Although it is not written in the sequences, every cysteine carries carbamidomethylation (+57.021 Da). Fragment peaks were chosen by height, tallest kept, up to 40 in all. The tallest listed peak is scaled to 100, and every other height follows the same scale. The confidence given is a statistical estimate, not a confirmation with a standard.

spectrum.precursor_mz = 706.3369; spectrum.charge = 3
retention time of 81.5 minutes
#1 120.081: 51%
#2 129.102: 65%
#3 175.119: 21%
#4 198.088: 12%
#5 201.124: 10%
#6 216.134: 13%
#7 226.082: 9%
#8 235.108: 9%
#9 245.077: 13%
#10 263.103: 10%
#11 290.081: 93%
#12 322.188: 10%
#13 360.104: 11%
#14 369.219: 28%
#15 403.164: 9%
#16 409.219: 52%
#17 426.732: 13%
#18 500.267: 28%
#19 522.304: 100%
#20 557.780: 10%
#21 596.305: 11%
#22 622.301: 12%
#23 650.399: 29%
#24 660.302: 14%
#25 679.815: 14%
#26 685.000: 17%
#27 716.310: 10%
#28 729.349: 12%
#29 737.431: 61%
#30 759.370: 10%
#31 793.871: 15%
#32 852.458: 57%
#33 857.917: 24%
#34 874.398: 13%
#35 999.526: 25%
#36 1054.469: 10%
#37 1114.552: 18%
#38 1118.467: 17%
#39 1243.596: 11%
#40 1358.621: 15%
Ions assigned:
- imm(F), 120.08
- y1, 175.12
- int LS, 201.12
- int SK, 216.13
- int SF, 235.11
- int DE, 245.08
- int DF, 263.10
- b2, 290.08
- y2, 322.19
- int DED, 360.10
- y6++, 369.22
- b3, 403.16
- y3, 409.22
- y7++, 426.73
- y8++, 500.27
- y4, 522.30
- y9++, 557.78
- y10++, 622.30
- y5, 650.40
- b5, 660.30
- y11++, 679.82
- y12++, 729.35
- y6, 737.43
- b6, 759.37
- y13++, 793.87
- y7, 852.46
- y14++, 857.92
- b7, 874.40
- y8, 999.53
- y9, 1114.55
- b9, 1118.47
- y10, 1243.60
- y11, 1358.62
Ranked matches:
#1 (carb)-N(deam)MIKEVDEDFDSKLSFR, probability 99%
Elemental formula: C91H141N23O33S
Calculated monoisotopic mass: 2115.9783 Da
Error: +5.0 ppm
Matched intensity: 86%
Backbone bonds with an ion: 15 of 16
Protein match: EF-hand domain-containing protein D2 (EFHD2, Q96C19)
Protein positions: 135-151
Taxon: Homo sapiens
Precursor neutral mass: 2115.989 Da
Stretches of unproven order: N1-M2

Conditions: Derived from Homo sapiens. Sample details: clinical group: histologically normal; time: adult; material: natural killer cells; extract: basic reversed-phase peptide fractionation; method: basic reversed-phase fractionation, LTQ Orbitrap Elite; fraction: 13. Proteolysis: trypsin. Peptide fragmentation: HCD.